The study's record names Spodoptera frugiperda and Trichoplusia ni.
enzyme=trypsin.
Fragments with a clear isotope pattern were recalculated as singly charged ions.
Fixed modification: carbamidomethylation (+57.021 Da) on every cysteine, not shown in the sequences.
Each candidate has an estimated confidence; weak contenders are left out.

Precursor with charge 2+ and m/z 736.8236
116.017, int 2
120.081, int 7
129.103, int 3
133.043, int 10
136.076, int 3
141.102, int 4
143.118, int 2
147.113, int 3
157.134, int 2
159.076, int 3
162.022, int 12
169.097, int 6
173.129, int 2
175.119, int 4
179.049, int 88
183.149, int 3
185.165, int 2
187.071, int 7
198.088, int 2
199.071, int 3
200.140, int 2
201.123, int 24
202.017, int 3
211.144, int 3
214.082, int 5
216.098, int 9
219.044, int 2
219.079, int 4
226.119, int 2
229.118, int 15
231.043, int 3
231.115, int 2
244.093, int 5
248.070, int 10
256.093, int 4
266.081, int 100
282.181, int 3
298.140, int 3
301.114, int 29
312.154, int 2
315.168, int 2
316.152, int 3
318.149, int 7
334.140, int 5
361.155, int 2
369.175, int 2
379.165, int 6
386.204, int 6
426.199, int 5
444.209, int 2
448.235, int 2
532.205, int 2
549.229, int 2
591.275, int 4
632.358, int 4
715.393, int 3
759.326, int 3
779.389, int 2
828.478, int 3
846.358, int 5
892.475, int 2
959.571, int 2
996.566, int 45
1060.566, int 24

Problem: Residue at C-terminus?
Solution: C, cysteine.

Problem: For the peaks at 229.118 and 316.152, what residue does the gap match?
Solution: Difference 87.034, in line with serine (S) (residue mass 87.032).

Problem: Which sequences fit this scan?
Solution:
#1 DLSQFGESMVISC | 99%

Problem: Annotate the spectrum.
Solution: {"imm F": 120.081, "imm C(cam)": 133.043, "internal-GE-CO": 159.076, "y1": 179.049, "internal-GE": 187.071, "internal-SQ-H2O": 198.088, "a2": 201.123, "internal-SQ": 216.098, "internal-SM": 219.079, "b2": 229.118, "internal-MV": 231.115, "y2-H2O": 248.070, "y2": 266.081, "b3-H2O": 298.140, "b3": 316.152, "internal-SMV": 318.149, "internal-FGE": 334.140, "y3-H2O": 361.155, "y3": 379.165, "b4-H2O": 426.199, "b4": 444.209, "b5": 591.275, "b7-H2O": 759.326, "b8-H2O": 846.358}